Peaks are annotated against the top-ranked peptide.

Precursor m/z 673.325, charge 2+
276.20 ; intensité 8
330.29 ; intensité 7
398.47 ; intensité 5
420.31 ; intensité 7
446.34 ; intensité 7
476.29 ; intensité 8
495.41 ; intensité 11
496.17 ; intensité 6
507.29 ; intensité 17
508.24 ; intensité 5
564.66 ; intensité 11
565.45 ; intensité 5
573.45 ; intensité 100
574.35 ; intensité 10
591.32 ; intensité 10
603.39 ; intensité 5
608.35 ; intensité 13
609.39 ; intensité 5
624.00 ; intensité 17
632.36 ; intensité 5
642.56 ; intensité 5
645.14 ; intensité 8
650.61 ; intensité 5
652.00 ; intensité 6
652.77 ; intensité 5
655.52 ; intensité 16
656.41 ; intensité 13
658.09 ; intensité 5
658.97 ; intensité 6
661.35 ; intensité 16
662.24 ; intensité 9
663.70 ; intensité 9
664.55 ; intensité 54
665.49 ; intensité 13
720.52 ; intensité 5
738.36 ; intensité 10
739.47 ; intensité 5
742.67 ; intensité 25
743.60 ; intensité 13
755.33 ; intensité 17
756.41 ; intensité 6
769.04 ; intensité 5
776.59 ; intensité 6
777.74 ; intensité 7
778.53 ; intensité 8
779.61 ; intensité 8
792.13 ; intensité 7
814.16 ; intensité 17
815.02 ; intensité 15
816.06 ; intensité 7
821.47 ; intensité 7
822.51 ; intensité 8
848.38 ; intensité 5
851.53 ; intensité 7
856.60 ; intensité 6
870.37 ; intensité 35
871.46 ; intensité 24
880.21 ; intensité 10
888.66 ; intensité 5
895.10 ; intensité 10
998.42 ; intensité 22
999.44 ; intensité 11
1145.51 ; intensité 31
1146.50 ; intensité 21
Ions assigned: y3 (420.31) | y4 (507.29) | y5 (608.35) | y6 (755.33) | y7 (870.37) | y8 (998.42) | y9 (1145.51) | y9^2+ (573.45) | y10^2+ (624.00) | b4 (476.29) | b5 (591.32) | b6 (738.36) | b3-H2O (330.29) | b7-H2O (821.47) | precursor-H2O^2+ (664.55) | y4 iso1 (508.24) | y5 iso1 (609.39) | b6 iso1 (739.47) | y6 iso1 (756.41) | y7 iso1 (871.46) | y8 iso1 (999.44) | y9 iso1 (1146.50)
Peptide: VTFQDFTSWSK [99%]
Modifications: none
Theoretical neutral mass: 1344.6350 Da
Order not fixed by the main ion series: W9-K11

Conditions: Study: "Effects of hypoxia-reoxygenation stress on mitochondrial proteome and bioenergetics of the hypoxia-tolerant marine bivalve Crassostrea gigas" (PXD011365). Sample source (organism): Magallana gigas. Cleavage enzyme: trypsin. MS2 resolution: low (0.5 m/z tolerance).